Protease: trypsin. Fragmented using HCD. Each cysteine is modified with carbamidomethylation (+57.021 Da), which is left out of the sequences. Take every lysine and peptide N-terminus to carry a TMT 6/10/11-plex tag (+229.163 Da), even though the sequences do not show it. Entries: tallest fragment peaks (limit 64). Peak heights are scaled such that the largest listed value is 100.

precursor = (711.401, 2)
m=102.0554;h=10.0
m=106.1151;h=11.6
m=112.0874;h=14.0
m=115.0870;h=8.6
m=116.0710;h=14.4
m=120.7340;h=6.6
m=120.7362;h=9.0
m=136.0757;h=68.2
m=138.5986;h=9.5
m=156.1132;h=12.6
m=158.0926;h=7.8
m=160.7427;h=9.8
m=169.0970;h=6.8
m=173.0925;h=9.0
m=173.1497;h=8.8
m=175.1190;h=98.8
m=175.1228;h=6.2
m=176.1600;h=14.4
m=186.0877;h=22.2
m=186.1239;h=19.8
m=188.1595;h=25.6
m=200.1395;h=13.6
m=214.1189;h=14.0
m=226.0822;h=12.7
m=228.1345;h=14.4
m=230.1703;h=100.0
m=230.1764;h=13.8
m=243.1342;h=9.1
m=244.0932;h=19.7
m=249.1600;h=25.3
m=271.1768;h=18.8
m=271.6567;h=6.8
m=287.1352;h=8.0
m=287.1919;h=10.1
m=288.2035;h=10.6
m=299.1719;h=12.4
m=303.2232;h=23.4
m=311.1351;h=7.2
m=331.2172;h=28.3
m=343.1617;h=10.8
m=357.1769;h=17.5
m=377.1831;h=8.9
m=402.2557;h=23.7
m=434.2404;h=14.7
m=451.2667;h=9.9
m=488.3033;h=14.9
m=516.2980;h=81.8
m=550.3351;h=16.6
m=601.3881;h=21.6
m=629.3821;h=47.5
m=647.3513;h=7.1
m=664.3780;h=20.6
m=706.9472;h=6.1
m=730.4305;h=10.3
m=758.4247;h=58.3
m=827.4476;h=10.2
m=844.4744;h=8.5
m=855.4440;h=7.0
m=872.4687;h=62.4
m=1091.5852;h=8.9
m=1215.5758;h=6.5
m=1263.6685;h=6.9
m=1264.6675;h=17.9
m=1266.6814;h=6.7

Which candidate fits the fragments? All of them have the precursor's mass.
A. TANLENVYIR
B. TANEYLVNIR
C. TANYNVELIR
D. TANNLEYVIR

It is A, TANLENVYIR. Count the b and y ions that match: 12 for A, 6 for B, 6 for C and 8 for D.

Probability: 0.99
Marked peaks: {"Imm-E": 102.0554, "Imm-R-NH3": 112.0874, "Imm-Y": 136.0757, "y1-NH3": 158.0926, "y1": 175.1190, "int. AN": 186.0877, "int. NV-CO": 186.1239, "int. NL-CO": 200.1395, "int. NV": 214.1189, "int. EN-H2O": 226.0822, "int. NL": 228.1345, "intact tag": 230.1703, "int. LE": 243.1342, "int. EN": 244.0932, "y2-NH3": 271.1768, "y2": 288.2035, "int. ANL": 299.1719, "a1": 303.2232, "b1": 331.2172, "int. ENV": 343.1617, "int. NLE": 357.1769, "int. NVY": 377.1831, "b2": 402.2557, "y3-NH3": 434.2404, "y3": 451.2667, "a3": 488.3033, "b3": 516.2980, "y4": 550.3351, "a4": 601.3881, "b4": 629.3821, "y5-NH3": 647.3513, "y5": 664.3780, "a5": 730.4305, "b5": 758.4247, "a6": 844.4744, "b6-NH3": 855.4440, "b6": 872.4687, "y9": 1091.5852}